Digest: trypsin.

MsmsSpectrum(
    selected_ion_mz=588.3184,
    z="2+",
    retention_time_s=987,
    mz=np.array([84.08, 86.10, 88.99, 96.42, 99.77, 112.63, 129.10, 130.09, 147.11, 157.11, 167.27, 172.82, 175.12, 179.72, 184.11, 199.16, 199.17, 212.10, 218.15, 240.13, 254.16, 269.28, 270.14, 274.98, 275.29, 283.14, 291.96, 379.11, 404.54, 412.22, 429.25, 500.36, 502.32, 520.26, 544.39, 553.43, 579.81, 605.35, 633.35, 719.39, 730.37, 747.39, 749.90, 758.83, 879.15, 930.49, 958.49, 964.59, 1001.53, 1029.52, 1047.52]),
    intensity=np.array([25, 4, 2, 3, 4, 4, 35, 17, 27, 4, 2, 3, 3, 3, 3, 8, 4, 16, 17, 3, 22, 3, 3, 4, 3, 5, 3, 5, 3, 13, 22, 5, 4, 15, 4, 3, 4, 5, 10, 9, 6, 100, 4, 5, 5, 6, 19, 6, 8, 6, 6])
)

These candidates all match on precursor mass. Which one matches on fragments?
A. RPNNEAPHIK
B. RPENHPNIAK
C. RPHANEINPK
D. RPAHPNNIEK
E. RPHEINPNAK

E = RPHEINPNAK.

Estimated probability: 99%
Fragment annotation: imm K-NH3 84.08, imm L/I 86.10, y1-H2O 129.10, y1-NH3 130.09, y1 147.11, int. NP-CO 184.11, int. NP 212.10, y2 218.15, b2 254.16, int. PNA 283.14, y4-NH3 412.22, y4 429.25, b4 520.26, parent-NH3++ 579.81, a5 605.35, b5 633.35, a6 719.39, b6-NH3 730.37, b6 747.39, a8 930.49, b8 958.49, y9-H2O 1001.53, b9 1029.52